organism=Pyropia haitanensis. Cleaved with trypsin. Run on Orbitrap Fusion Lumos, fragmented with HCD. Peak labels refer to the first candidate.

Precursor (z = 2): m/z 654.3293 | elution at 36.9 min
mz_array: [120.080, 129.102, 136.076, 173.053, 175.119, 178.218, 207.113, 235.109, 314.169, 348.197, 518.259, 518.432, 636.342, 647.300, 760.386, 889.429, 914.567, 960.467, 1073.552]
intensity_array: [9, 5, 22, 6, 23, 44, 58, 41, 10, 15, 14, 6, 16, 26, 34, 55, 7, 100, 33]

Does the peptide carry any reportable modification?
No modification to report.

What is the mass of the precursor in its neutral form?
Multiplying (m/z − 1.00728) by 2 gives a neutral mass of 1306.644 Da.

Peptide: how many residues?
Length: 11 residues.

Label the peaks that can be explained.
y1 at 175.119, y4 at 518.259, y5 at 647.300, y6 at 760.386, y7 at 889.429, y8 at 960.467, y9 at 1073.552, b2 at 235.109, b3 at 348.197, a2 at 207.113, LAE internal at 314.169, Y immonium at 136.076

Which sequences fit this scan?
AYLAEIEEVDR
Estimated confidence: high, 99%

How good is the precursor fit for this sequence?
The expected m/z is 654.3275, making the error +2.7 ppm.

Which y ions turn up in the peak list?
y1, y4, y5, y6, y7, y8 and y9.

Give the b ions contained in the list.
b2 and b3.